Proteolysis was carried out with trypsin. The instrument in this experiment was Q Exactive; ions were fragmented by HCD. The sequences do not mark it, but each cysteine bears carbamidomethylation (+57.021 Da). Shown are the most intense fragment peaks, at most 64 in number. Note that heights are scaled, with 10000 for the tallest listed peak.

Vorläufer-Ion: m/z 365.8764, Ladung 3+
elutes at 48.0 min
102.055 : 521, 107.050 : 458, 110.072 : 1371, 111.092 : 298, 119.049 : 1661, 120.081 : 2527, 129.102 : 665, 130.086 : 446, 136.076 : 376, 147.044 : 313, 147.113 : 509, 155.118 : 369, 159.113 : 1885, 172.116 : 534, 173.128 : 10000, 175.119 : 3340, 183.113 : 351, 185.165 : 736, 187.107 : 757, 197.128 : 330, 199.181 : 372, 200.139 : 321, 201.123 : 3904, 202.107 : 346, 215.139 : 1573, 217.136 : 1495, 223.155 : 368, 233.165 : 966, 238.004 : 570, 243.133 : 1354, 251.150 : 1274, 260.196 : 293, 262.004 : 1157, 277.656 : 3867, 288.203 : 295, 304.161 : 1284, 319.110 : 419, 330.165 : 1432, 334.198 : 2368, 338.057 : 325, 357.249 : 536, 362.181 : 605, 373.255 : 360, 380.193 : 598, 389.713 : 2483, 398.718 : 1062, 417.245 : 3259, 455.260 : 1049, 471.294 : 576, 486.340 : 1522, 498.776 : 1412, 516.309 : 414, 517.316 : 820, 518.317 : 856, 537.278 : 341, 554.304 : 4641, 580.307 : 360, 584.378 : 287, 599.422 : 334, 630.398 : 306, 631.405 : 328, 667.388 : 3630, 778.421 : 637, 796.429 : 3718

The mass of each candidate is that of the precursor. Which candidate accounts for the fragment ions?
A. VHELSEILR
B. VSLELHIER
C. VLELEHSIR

B, that is, VSLELHIER. Counting the matched b and y ions gives 3 for A, 12 for B and 3 for C.

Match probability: 99%
Peak assignments: 102.06: Imm-E | 110.07: Imm-H | 159.11: a2 | 173.13: int. SL-CO | 175.12: y1 | 183.11: int. SL-H2O | 187.11: b2 | 201.12: int. SL | 215.14: int. LE-CO | 223.16: int. LH-CO | 243.13: int. LE | 251.15: int. LH | 277.66: y4++ | 304.16: y2 | 330.17: int. SLE | 334.20: y5++ | 362.18: int. ELH-H2O | 380.19: int. ELH | 389.71: y6-H2O++ | 398.72: y6++ | 417.25: y3 | 455.26: y7++ | 498.78: y8++ | 537.28: y4-NH3 | 554.30: y4 | 667.39: y5 | 778.42: y6-H2O | 796.43: y6